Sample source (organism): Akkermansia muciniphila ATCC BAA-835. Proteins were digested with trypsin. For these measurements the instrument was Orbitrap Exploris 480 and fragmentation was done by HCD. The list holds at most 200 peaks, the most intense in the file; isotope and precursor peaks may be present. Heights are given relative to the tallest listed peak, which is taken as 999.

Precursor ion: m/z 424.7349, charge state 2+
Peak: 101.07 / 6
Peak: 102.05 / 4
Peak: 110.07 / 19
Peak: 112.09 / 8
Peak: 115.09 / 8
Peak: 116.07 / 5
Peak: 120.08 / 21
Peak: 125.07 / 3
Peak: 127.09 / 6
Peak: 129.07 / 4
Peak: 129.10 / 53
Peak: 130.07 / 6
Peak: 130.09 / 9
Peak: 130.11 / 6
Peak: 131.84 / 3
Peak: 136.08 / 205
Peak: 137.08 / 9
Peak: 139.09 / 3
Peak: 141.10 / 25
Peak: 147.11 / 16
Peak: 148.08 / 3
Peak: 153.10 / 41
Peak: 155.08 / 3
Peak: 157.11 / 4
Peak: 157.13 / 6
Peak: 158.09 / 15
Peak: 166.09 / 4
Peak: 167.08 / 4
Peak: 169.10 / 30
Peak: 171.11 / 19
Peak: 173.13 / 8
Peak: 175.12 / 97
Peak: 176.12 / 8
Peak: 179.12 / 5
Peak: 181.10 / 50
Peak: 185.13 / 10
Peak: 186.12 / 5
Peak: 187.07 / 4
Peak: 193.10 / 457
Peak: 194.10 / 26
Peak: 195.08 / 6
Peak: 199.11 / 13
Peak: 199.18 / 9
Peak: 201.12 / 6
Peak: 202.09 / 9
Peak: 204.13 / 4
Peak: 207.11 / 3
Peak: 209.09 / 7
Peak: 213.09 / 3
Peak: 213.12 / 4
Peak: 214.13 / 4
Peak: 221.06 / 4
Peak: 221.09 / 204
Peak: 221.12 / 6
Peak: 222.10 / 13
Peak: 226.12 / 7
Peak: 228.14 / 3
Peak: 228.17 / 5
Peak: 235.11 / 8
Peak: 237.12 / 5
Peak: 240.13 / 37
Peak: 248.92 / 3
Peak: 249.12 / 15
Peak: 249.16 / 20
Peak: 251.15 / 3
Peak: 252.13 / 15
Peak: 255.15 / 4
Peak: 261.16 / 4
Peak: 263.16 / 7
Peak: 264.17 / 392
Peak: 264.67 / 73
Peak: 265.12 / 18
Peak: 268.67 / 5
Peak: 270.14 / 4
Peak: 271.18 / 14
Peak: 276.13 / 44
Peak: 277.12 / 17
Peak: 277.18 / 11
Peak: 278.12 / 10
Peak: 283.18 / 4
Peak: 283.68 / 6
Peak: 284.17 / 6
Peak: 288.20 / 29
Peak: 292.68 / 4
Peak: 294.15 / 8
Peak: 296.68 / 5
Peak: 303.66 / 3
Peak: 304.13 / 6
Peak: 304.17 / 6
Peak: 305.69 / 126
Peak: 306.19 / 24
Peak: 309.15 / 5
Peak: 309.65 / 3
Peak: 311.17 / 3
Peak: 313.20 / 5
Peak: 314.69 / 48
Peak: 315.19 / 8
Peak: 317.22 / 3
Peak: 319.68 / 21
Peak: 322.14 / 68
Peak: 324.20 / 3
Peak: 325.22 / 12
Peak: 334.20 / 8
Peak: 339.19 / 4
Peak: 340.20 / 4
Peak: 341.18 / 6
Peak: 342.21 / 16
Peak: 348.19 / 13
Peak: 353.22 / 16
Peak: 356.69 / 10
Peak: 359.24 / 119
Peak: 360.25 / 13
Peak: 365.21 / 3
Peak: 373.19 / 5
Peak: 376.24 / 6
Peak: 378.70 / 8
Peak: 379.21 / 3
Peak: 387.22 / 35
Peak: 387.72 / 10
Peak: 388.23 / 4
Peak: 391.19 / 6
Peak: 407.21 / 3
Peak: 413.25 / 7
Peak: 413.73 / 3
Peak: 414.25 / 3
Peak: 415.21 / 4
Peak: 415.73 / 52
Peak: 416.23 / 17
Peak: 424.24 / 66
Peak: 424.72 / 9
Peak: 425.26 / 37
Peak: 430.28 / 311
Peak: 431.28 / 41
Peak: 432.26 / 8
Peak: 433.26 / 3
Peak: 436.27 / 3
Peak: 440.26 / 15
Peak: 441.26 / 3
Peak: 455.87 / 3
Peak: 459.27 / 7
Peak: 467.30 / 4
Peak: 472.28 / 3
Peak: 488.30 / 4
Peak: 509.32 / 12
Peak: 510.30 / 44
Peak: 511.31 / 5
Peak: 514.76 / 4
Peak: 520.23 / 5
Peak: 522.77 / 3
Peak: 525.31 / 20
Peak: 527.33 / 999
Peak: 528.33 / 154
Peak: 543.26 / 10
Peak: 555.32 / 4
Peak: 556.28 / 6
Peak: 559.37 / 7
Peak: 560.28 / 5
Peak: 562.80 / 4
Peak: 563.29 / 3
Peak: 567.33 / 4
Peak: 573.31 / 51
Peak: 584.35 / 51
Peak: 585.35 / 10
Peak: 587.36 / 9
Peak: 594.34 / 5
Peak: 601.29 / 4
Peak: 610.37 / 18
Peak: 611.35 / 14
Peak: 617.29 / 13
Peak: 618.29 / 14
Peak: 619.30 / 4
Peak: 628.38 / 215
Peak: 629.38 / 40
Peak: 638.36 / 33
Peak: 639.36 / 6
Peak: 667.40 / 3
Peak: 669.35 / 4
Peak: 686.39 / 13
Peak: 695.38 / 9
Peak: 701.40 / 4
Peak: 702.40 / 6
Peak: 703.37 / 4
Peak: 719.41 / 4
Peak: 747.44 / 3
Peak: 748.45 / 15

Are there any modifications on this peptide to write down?
None to report.

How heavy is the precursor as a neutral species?
Subtract 1.00728 from the m/z and multiply the result by 2: 847.455 Da.

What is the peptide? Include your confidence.
GYTPAAIR (confident, 99%)

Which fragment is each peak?
112.09: imm(R-NH3)
136.08: imm(Y)
137.08: imm(Y) iso1
141.10: PA-CO internal
157.11: y1-H2O
157.13: AI-CO internal
158.09: y1-NH3
169.10: PA internal
171.11: TP-CO internal
175.12: y1
176.12: y1 iso1
181.10: TP-H2O internal
185.13: AI internal
193.10: a2
194.10: a2 iso1
199.11: TP internal
221.09: b2
222.10: b2 iso1
237.12: YT-CO internal
240.13: PAA internal
252.13: TPA-H2O internal
264.17: y5++
264.67: y5++ iso1
265.12: YT internal
270.14: TPA internal
271.18: y2-NH3
288.20: y2
294.15: a3
304.13: b3-H2O
305.69: y6-H2O++
306.19: y6-H2O++ iso1
314.69: y6++
315.19: y6++ iso1
322.14: b3
341.18: TPAA internal
342.21: y3-NH3
353.22: PAAI internal
359.24: y3
360.25: y3 iso1
387.22: y7-H2O++
387.72: y7-H2O++ iso1
413.25: y4-NH3
415.73: parent-H2O++
416.23: parent-H2O++ iso1
430.28: y4
431.28: y4 iso1
510.30: y5-NH3
511.31: y5-NH3 iso1
527.33: y5
528.33: y5 iso1
543.26: b6-H2O
610.37: y6-H2O
611.35: y6-NH3
628.38: y6
629.38: y6 iso1